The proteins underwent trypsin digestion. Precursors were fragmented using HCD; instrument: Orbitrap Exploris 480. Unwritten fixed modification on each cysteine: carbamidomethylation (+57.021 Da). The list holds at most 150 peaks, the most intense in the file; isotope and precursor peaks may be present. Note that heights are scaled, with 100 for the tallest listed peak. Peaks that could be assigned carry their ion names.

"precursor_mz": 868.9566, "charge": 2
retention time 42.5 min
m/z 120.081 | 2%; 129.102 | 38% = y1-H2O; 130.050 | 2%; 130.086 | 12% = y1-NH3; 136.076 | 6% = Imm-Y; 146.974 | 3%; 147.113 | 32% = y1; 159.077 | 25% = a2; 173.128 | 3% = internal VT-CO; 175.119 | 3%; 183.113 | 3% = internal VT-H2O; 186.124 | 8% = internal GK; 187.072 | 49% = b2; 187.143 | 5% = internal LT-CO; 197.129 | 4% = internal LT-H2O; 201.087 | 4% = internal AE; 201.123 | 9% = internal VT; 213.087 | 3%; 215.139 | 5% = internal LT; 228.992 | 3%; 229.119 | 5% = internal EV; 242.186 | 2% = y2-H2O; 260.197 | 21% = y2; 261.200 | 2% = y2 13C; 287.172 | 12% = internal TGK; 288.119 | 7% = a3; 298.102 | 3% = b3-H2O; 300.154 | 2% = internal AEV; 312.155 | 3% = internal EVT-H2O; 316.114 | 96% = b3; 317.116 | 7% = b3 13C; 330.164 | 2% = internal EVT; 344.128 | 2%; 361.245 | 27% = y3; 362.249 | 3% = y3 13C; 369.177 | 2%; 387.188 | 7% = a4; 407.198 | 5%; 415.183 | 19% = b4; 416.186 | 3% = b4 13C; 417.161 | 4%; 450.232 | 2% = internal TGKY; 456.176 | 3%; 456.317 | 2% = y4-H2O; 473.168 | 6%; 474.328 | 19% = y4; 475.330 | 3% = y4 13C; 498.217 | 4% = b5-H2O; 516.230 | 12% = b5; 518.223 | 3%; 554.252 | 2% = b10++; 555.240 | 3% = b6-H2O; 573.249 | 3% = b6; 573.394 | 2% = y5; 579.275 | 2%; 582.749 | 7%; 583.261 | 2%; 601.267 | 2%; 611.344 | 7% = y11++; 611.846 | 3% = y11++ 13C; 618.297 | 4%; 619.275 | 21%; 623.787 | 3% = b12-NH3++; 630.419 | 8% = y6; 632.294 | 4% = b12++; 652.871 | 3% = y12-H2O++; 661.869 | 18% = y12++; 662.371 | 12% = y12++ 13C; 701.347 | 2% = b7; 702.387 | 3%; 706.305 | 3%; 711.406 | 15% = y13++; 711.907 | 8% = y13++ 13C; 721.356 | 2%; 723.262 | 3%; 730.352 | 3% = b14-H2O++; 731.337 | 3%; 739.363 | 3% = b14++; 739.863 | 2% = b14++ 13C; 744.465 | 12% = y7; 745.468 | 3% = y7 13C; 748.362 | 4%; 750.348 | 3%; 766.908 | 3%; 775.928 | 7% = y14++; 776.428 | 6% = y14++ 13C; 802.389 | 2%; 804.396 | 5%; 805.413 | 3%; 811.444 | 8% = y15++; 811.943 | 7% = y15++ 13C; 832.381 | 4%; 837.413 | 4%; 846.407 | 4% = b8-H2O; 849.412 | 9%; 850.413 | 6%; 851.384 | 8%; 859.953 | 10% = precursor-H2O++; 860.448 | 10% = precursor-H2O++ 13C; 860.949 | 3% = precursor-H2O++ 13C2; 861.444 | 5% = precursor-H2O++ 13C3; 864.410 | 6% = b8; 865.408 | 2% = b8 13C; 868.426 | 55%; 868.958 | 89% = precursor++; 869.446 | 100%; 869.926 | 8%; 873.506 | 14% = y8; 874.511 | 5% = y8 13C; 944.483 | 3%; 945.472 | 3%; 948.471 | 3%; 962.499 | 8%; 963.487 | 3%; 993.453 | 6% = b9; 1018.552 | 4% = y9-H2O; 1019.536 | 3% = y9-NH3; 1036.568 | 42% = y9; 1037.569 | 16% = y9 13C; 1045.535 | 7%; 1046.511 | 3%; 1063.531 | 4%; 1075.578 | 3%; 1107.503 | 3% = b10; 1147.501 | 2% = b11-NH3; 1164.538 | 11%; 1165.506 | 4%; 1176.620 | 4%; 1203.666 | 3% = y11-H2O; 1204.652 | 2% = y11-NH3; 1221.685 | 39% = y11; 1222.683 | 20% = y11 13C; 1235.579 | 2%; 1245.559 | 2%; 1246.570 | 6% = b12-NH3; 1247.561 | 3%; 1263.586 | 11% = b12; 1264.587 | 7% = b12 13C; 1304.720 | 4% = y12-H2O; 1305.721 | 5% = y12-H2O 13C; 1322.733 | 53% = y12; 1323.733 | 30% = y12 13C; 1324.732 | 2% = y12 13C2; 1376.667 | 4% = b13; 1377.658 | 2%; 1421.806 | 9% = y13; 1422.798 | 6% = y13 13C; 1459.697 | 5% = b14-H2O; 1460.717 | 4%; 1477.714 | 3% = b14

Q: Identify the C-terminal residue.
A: K = lysine.

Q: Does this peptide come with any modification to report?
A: None to report.

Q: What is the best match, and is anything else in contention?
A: DAEVTGKYENGVLTLK (secure, 99%)

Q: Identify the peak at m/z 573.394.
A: m/z 573.394: y5, the last 5 residues (VLTLK), charge 1+.

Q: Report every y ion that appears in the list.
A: y1, y2, y3, y4, y5, y6, y7, y8, y9, y11, y12, y13, y14 and y15.

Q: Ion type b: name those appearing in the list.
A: b2, b3, b4, b5, b6, b7, b8, b9, b10, b12, b13 and b14.

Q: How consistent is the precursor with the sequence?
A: The calculated value is m/z 868.9569, and the resulting error is -0.3 ppm.